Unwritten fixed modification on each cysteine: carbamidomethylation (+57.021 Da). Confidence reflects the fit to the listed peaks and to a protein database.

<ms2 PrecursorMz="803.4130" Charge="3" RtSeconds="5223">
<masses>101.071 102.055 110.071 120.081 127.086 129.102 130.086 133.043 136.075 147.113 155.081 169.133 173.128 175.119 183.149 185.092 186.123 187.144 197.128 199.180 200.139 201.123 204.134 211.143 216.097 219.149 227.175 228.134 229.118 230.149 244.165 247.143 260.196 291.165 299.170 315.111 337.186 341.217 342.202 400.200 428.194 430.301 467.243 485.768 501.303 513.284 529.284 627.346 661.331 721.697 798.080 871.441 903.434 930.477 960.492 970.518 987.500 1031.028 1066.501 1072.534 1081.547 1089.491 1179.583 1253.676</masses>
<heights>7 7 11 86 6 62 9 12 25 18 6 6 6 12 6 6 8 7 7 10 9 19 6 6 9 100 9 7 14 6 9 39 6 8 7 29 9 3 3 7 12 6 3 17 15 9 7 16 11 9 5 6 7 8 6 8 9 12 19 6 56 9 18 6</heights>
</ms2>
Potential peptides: {"FVTSNTQELGKDKWLCPLSGK": "near certain, 99%"}
PTMs: only the fixed ones
Chemical formula: C107H170N28O33S
Mass error: -1.4 ppm
Intensity explained: 59%
Cleavages seen: 10 of 20
Protein match: Serrate RNA effector molecule homolog (SRRT, Q9BXP5)
Species: Homo sapiens
Observed mass: 2407.217 Da
Stretches of unproven order: F1-V2, T6-K13, W14-L15, P17-L18
Ion assignments: [(147.11, "y1"), (204.13, "y2"), (291.17, "y3"), (501.30, "y5"), (661.33, "y6"), (960.49, "y8"), (930.48, "y16^2+"), (987.50, "y17^2+"), (1031.03, "y18^2+"), (1081.55, "y19^2+"), (247.14, "b2"), (129.10, "y1-18"), (130.09, "y1-17"), (186.12, "y2-18"), (871.44, "y15-17^2+"), (1072.53, "y19-18^2+"), (219.15, "a2"), (173.13, "int VT-28"), (183.15, "int PL-28"), (201.12, "int VT"), (211.14, "int PL"), (216.10, "int NT"), (101.07, "imm. Q"), (102.06, "imm. E"), (120.08, "imm. F"), (133.04, "imm. C(cam)")]

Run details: This sample is of Homo sapiens origin. Digestion: trypsin. Fragmented using HCD.